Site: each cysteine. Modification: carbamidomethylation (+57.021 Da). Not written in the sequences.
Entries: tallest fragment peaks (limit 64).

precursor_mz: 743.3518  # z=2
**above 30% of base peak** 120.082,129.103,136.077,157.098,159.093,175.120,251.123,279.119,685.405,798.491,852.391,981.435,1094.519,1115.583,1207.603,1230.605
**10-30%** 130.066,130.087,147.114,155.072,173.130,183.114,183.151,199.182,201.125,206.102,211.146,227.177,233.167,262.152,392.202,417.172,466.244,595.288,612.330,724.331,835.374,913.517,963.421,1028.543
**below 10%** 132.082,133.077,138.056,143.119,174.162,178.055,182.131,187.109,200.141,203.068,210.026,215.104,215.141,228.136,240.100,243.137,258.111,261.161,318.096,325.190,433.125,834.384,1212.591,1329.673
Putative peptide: MFILEQEEYQR
Posterior probability: 90%
Modifications: none
Matched intensity: 48%
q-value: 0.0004
Termini: one end was not made by the enzyme
Peak identities: immonium F 120.08 | immonium Y 136.08 | y_1 175.12 | int IL-CO 199.18 | int LE-CO 215.14 | int IL 227.18 | int FI-CO 233.17 | int EQ-H2O 240.10 | int LE 243.14 | a_2 251.12 | int EQ 258.11 | int FI 261.16 | b_2 279.12 | b_3 392.20 | y_3 466.24 | y_4 595.29 | y_5 724.33 | y_6-H2O 834.38 | y_6 852.39 | y_7-H2O 963.42 | y_7 981.44 | y_8 1094.52 | y_9 1207.60

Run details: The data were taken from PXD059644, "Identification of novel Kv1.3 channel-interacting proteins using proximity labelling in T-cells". The sample was prepared from Homo sapiens. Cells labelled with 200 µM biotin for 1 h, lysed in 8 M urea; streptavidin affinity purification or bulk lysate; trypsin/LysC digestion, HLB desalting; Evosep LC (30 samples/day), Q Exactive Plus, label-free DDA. The sample: strain: Jurkat clone E6-1; material: cells; medium: RPMI-1640 with 10% FBS. Cleavage enzyme: trypsin. Fragment peaks have been charge-reduced to 1+ wherever their charge could be determined.